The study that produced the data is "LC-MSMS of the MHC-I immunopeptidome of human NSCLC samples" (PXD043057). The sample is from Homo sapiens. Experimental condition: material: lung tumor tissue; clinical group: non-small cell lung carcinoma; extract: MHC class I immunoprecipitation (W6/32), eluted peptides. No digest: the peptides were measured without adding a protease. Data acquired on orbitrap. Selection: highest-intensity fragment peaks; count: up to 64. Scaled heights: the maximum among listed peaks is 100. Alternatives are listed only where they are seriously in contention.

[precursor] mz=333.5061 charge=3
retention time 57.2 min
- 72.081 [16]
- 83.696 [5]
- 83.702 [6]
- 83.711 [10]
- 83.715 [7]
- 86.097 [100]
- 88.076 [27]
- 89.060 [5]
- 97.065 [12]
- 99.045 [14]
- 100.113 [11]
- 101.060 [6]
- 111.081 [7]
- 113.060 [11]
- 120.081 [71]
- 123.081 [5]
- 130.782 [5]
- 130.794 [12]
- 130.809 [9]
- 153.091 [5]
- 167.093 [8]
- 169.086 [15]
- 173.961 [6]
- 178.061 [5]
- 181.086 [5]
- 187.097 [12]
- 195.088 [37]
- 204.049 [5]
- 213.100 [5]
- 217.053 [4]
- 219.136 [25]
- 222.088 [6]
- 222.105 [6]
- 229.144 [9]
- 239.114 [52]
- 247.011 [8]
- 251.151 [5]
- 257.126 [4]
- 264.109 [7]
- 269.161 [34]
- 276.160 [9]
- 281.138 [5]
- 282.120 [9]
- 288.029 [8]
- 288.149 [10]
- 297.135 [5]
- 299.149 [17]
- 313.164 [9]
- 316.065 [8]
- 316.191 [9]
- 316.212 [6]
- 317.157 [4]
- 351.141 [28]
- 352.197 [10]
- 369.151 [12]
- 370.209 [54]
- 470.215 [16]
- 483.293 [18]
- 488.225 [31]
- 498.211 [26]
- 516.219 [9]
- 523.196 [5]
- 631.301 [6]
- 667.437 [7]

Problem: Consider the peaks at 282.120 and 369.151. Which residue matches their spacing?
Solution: The gap equals 87.031 and corresponds to serine (S), which has a residue mass of 87.032.

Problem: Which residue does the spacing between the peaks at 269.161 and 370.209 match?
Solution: Gap of 101.048 observed, consistent with residue mass 101.048 for threonine (T).

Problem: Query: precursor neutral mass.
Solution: 997.496 Da, i.e. (m/z − 1.00728) × 3.

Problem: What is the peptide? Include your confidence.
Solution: GHSSFITHL, probability 99%

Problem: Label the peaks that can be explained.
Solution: {"y2 +HL": 269.161, "y3 +T": 370.209, "y4 +I": 483.293, "b2 +GH": 195.088, "b3 +S": 282.120, "b4 +S": 369.151, "b5 +F": 516.219, "y2-18": 251.151, "y3-18": 352.197, "b3-18": 264.109, "b4-18": 351.141, "b5-18": 498.211, "a2": 167.093, "a5": 488.225, "internal TH": 239.114, "imm L/I": 86.097, "imm F": 120.081}

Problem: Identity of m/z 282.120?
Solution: What appears at m/z 282.120 is b3, namely the first 3 residues (GHS), charge 1+.

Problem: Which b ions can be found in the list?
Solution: b2, b3, b4 and b5.

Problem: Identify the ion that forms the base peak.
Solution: You are looking at imm L/I at m/z 86.097, which corresponds to the immonium ion of leucine or isoleucine.